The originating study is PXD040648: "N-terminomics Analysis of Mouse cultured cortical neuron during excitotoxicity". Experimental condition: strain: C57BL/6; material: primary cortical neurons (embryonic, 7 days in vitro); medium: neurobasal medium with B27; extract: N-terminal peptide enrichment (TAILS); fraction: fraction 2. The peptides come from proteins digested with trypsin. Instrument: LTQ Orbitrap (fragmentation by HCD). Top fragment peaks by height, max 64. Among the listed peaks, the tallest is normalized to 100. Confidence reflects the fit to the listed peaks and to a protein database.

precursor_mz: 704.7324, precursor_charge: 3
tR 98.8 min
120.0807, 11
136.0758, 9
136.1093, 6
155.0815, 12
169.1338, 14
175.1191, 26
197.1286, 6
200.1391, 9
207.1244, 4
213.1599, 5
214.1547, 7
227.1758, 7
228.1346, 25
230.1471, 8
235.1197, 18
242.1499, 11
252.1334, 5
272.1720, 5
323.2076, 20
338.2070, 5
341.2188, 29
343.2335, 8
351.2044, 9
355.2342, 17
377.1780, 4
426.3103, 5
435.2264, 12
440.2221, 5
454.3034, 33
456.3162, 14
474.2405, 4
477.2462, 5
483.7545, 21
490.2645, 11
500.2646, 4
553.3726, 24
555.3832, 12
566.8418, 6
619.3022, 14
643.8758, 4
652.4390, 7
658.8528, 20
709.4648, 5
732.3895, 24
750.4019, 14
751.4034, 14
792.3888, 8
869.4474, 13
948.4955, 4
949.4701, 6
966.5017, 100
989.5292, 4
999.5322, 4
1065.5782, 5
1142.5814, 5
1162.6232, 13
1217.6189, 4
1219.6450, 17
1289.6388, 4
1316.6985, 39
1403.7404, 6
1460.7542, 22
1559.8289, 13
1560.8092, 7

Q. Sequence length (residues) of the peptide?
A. 20 residues.

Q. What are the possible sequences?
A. (+28.03)-AQLLVVGSPGPVPHLELSDR
Estimated probability: 90%

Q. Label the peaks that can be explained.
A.
mz,ion
155.0815,int. PG
169.1338,int. PV-CO
175.1191,y1
197.1286,int. PV
200.1391,a2
207.1244,int. PH-CO
213.1599,int. LV
214.1547,int. QL-CO
227.1758,int. LL
228.1346,b2
235.1197,int. PH
242.1499,int. QL
252.1334,int. PGP
323.2076,b3-H2O
341.2188,b3
351.2044,int. PGPV
355.2342,int. QLL
377.1780,y3
426.3103,a4
435.2264,y7++
454.3034,b4
477.2462,int. PHLE
483.7545,y8++
490.2645,y4
553.3726,b5
619.3022,y5
652.4390,b6
658.8528,y12++
709.4648,b7
732.3895,y6
869.4474,y7
948.4955,y8-H2O
949.4701,y8-NH3
966.5017,y8
1065.5782,y9
1162.6232,y10
1219.6450,y11
1316.6985,y12
1403.7404,y13
1460.7542,y14
1559.8289,y15

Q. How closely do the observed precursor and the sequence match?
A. By calculation the m/z is 704.7319, which means an error of +0.7 ppm.

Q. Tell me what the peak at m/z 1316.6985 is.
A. Identity of m/z 1316.6985: y12 - the last 12 residues (PGPVPHLELSDR), charge 1+.